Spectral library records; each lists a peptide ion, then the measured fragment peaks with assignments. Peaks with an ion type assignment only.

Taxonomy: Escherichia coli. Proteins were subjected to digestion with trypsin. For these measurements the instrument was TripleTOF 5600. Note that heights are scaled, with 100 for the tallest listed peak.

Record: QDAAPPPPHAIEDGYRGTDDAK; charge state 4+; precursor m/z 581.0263
110.073 [19] (imm(H))
129.101 [41] (y_1-H2O)
218.147 [100] (y_2)
226.081 [18] (b_2-H2O)
227.067 [32] (b_2-NH3)
298.103 [64] (b_3-NH3)
333.177 [19] (y_3)
368.153 [82] (b_4-H2O)
465.215 [18] (b_5-H2O)
483.215 [23] (b_5)
576.523 [53] (parent-H2O++++)
645.986 [76] (y_18+++)
705.828 [35] (y_13++)
774.377 [38] (b_8)
813.868 [19] (y_15-H2O++)
822.888 [48] (y_15++)
871.428 [43] (y_16++)
919.942 [35] (y_17++)
982.478 [25] (b_10)
1097.484 [12] (y_10)
1226.514 [19] (y_11)
1339.643 [18] (b_13)
Confidence: 99%

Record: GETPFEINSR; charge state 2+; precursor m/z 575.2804
159.075 [12] (a_2)
288.113 [35] (b_3)
431.727 [66] (y_7++)
473.250 [24] (y_8-H2O++)
482.246 [60] (y_8++)
489.274 [18] (y_4)
566.274 [59] (parent-H2O++)
600.302 [12] (y_5-H2O)
618.325 [47] (y_5)
765.380 [71] (y_6)
862.440 [100] (y_7)
888.406 [12] (b_8)
963.502 [35] (y_8)
Confidence: 99%